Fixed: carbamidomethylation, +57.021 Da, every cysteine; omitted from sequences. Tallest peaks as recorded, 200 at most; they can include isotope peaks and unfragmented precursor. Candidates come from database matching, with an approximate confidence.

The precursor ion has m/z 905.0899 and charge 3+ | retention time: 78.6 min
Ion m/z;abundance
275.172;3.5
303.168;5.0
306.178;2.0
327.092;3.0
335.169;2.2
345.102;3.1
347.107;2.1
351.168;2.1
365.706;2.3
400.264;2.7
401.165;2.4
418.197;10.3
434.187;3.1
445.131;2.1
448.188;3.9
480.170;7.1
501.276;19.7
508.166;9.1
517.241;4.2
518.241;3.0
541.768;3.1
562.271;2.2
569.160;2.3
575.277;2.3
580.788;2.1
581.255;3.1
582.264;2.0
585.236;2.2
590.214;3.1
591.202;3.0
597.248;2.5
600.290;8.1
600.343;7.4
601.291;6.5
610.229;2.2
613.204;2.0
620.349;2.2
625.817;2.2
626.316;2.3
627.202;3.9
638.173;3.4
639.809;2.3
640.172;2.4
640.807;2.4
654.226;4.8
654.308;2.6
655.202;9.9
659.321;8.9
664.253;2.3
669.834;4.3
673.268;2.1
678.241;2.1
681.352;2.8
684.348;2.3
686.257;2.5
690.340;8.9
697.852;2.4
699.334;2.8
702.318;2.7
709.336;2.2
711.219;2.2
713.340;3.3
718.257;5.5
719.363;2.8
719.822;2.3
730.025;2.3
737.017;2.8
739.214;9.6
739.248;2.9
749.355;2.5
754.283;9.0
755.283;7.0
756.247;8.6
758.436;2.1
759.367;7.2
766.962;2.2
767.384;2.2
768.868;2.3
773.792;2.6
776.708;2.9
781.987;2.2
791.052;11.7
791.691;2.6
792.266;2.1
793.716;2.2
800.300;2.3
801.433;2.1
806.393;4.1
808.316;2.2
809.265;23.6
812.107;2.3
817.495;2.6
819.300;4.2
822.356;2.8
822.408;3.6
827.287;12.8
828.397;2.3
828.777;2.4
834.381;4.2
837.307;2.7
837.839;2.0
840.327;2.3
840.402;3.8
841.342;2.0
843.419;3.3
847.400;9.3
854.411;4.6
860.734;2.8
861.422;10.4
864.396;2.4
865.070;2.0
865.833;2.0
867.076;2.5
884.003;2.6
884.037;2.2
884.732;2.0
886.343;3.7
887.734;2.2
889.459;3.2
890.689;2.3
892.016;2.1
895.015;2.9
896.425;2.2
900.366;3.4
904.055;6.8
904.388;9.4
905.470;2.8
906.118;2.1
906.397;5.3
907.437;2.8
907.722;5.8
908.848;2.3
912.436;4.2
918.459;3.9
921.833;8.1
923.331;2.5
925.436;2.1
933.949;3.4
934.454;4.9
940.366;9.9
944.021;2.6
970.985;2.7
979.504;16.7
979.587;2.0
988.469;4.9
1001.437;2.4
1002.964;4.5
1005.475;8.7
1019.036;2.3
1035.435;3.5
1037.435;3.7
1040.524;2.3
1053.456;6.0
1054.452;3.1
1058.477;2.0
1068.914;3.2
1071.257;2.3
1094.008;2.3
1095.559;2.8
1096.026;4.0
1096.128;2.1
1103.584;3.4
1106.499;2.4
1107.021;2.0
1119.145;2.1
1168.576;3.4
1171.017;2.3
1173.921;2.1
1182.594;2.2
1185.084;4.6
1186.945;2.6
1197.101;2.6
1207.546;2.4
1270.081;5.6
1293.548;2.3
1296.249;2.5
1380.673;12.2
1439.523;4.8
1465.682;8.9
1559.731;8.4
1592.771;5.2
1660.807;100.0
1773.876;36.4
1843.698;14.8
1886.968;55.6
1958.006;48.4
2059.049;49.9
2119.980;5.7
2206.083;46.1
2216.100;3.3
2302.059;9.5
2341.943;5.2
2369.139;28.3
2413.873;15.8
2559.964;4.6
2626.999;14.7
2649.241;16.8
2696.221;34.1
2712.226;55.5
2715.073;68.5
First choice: DDNYM[Oxidation]TALIPVDASSGLQFPSHYR
Conf.: good, 90%
Alternative assignments: none
Theoretical neutral mass: 2712.2490 Da
Share of listed intensity explained: 40%
Protein match: Zona pellucida sperm-binding protein 4 (A0A8C9Y2P7)
Position in protein: 396-419
Measured neutral mass: 2712.248 Da
Peak assignments:
327.092	b3-H2O+
345.102	b3+
480.170	a4+
508.166	b4+
562.271	y4+
591.202	b5-CH4SO+
627.202	a5+
638.173	b5-NH3+
639.809	y11++
655.202	b5+
659.321	y5+
739.214	b6-NH3+
756.247	b6+
806.393	y6+
809.265	b7-H2O+
827.287	b7+
828.397	y22+++
923.331	b8-NH3+
934.454	y7+
940.366	b8+
970.985	y18-NH3++
979.504	y18++
1035.435	b9-H2O+
1053.456	b9+
1054.452	b9+ M+1
1185.084	y21++
1270.081	b23++
1660.807	y15+
1773.876	y16+
1886.968	y17+
1958.006	y18+
2059.049	y19+
2206.083	y20+
2369.139	y21+

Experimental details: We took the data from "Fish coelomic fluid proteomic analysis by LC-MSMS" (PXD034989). Protein digestion was performed with trypsin. MS/MS acquired on timsTOF Pro.